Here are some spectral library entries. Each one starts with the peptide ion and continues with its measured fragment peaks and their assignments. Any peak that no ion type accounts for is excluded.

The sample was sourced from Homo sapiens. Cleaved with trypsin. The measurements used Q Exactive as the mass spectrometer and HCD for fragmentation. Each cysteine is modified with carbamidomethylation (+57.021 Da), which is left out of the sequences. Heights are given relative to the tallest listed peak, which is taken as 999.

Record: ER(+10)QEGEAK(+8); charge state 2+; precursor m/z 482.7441
> 810.356|256 "b7+"
> 782.364|220 "a7+"
> 739.322|872 "b6+"
> 711.326|485 "a6+"
> 610.281|322 "b5+"
> 553.260|185 "b4+"
> 473.740|112 "parent-H2O++"
> 296.158|58 "b2+"
> 226.163|789 "y2+"
> 208.153|80 "y2-H2O+"
> 187.070|82 "EG internal"
> 155.127|893 "y1+"
> 137.116|999 "y1-H2O+"
> 102.055|180 "a1+"
How sure: 0.99